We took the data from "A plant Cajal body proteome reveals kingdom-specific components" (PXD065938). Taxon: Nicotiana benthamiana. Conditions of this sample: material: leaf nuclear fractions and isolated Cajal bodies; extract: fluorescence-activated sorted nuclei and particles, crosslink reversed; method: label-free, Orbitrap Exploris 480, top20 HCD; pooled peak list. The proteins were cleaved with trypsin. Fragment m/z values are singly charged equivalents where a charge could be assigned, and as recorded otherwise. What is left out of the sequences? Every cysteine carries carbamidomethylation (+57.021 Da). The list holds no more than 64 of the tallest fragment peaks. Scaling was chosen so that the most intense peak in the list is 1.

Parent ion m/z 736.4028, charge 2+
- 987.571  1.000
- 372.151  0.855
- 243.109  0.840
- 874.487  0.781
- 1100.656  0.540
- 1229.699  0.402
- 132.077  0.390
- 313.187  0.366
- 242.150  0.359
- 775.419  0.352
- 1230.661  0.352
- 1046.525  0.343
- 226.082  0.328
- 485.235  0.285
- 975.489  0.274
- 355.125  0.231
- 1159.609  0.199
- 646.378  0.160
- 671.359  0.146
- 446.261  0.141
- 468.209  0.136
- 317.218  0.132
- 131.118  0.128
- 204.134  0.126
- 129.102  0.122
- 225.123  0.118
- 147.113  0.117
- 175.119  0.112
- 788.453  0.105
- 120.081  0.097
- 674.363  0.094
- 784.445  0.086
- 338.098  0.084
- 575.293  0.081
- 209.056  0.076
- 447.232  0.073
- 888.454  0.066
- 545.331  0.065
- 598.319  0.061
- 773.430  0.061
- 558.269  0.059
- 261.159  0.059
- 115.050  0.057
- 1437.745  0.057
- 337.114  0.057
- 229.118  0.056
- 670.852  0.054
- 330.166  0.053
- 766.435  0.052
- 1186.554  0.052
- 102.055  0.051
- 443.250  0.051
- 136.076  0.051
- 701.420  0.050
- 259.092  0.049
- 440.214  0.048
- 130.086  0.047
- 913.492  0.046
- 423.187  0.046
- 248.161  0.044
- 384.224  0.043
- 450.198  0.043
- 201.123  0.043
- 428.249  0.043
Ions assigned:
- 147.113: y1
- 204.134: y2
- 317.218: y3
- 446.261: y4
- 545.331: y5
- 646.378: y6
- 775.419: y7
- 874.487: y8
- 987.571: y9
- 1100.656: y10
- 1229.699: y11
- 243.109: b2
- 372.151: b3
- 485.235: b4
- 598.319: b5
- 129.102: y1-H2O
- 130.086: y1-NH3
- 428.249: y4-H2O
- 226.082: b2-NH3
- 355.125: b3-NH3
- 468.209: b4-NH3
- 201.123: int TV
- 229.118: int VE
- 330.166: int VET
- 443.250: int IVET
- 102.055: imm E
Matches:
- NQEIIVETVELGK, secure, 99%
Elemental formula: C64H110N16O23
Monoisotopic mass: 1470.7930 Da
Measured neutral mass: 1470.791 Da
Residues whose order the peaks leave open: N1-Q2